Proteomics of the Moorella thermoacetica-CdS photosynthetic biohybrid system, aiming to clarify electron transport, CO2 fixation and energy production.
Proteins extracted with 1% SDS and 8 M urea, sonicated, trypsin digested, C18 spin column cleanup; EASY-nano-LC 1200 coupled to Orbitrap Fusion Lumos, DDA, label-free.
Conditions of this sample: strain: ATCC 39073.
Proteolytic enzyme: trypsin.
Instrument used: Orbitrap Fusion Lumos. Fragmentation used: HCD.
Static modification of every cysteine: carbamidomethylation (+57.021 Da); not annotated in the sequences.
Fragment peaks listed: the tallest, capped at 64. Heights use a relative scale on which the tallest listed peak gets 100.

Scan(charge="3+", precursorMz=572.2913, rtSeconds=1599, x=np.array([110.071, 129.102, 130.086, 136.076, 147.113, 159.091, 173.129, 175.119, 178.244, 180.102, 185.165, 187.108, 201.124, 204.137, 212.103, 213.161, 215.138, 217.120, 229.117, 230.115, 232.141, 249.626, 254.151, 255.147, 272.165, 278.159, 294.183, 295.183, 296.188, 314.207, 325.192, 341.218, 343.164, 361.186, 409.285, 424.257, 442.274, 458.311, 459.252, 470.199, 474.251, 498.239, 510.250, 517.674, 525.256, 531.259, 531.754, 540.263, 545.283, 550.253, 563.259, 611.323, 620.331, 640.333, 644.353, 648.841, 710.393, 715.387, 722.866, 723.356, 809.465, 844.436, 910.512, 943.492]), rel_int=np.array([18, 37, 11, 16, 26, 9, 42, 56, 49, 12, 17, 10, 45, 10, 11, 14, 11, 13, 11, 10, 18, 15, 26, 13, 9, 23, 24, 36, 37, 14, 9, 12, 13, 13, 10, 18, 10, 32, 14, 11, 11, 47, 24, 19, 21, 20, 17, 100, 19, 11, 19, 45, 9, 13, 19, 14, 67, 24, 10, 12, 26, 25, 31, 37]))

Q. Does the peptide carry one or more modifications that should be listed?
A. Yes (oxidation on M4).

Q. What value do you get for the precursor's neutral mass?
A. 1713.852 Da, where the mass equals 3 times (m/z − 1.00728).

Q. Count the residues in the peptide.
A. 16 residues long.

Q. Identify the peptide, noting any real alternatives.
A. ASLM[Oxidation]GSNQTVVIHEGR
Confidence in the match: 0.99
Could also be: n/a

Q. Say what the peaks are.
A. immonium H 110.07 | y1 175.12 | y2 232.14 | y4^2 249.63 | b3-H2O 254.15 | b3 272.17 | y3 361.19 | y4 498.24 | b6 563.26 | y5 611.32 | y11^2 620.33 | y12-NH3^2 640.33 | y12^2 648.84 | y6 710.39 | y7 809.47 | y8 910.51

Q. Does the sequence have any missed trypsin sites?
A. Zero missed sites.

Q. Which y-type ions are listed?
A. y1, y2, y3, y4, y5, y6, y7, y8, y11 and y12.

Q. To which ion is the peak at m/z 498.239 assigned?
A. Peak m/z 498.239 -> y4: the last 4 residues (HEGR), charge 1+.